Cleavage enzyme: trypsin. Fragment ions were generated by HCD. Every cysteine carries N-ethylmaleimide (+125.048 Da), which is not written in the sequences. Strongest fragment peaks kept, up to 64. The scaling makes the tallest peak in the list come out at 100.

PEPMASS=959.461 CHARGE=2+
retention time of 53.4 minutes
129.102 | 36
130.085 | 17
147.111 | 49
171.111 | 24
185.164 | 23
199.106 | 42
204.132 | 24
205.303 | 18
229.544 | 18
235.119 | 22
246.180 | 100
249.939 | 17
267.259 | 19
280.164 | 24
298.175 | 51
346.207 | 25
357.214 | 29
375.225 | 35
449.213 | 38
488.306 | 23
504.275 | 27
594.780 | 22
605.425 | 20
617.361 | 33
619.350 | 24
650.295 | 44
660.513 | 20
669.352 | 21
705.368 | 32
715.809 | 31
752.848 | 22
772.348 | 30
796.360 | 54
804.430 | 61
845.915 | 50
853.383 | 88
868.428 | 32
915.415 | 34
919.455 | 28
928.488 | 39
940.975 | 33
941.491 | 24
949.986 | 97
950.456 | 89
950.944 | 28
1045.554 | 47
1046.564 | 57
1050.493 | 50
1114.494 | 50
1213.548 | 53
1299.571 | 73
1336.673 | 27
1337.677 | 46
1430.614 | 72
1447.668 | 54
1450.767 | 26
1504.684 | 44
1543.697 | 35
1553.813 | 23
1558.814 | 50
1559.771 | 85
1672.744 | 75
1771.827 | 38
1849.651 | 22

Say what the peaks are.
129.102: y(1)-H2O | 130.085: y(1)-NH3 | 147.111: y(1) | 185.164: a(2) | 235.119: int PH | 246.180: y(2) | 357.214: y(3)-H2O | 375.225: y(3) | 488.306: y(4) | 619.350: y(5) | 650.295: b(12)++ | 705.368: b(7) | 715.809: b(13)++ | 752.848: y(13)++ | 772.348: b(14)++ | 796.360: y(14)++ | 804.430: y(7) | 853.383: y(15)++ | 868.428: b(8) | 919.455: y(8) | 950.456: p-H2O++ | 950.944: p-NH3++ | 1050.493: y(9) | 1114.494: b(10) | 1213.548: y(10) | 1299.571: b(12) | 1430.614: b(13) | 1447.668: y(12) | 1504.684: y(13) | 1543.697: b(14) | 1672.744: b(15) | 1771.827: b(16)

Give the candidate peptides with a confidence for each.
VLNSGPHYMDGQMLEVK
Probability correct: 99%

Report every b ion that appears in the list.
b7, b8, b10, b12, b13, b14, b15 and b16.

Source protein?
RRM domain-containing protein (AAT19DRAFT_10588, A0A2S9ZZ51, Rhodotorula toruloides), residues 261 to 277.

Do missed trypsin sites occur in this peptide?
It has none.

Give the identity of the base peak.
The peak at m/z 246.180 is assigned to y(2), which represents the last 2 residues (VK), charge 1+.